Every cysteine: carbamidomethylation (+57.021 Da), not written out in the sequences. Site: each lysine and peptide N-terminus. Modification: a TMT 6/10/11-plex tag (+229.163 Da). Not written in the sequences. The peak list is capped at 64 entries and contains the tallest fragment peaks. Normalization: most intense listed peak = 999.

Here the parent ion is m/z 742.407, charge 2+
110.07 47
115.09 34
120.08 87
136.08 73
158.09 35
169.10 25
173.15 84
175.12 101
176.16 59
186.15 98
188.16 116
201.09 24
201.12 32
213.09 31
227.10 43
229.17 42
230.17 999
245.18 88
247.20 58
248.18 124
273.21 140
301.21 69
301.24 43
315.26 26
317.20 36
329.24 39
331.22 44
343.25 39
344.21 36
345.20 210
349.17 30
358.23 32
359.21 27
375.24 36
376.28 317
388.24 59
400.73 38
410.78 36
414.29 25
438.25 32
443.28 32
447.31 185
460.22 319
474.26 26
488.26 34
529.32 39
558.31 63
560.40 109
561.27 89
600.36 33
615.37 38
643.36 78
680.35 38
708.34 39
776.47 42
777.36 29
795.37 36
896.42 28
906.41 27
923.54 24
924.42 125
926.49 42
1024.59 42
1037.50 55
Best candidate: DDTFSELAK [secure, 99%]
Modifications: only the fixed ones
Elemental formula: C60[13C]8H108N12[15N]2O22
Calculated mass: 1482.7972 Da
Explained intensity: 56%
Taxon: Emiliania huxleyi
Measured neutral mass: 1482.799 Da
Fragment ions: 120.08 F immonium, 230.17 whole tag, 317.20 a1, 345.20 b1, 376.28 y1, 447.31 y2, 460.22 b2, 560.40 y3, 561.27 b3, 680.35 a4, 708.34 b4, 776.47 y5, 777.36 b5-H2O, 795.37 b5, 896.42 a6, 906.41 b6-H2O, 923.54 y6, 924.42 b6, 1024.59 y7, 1037.50 b7

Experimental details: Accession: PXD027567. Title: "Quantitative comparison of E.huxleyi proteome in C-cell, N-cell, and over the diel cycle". Source species: Emiliania huxleyi. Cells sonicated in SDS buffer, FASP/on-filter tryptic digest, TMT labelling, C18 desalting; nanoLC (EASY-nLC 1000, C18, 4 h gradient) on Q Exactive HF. Protease: trypsin. Setup: Q Exactive HF, HCD.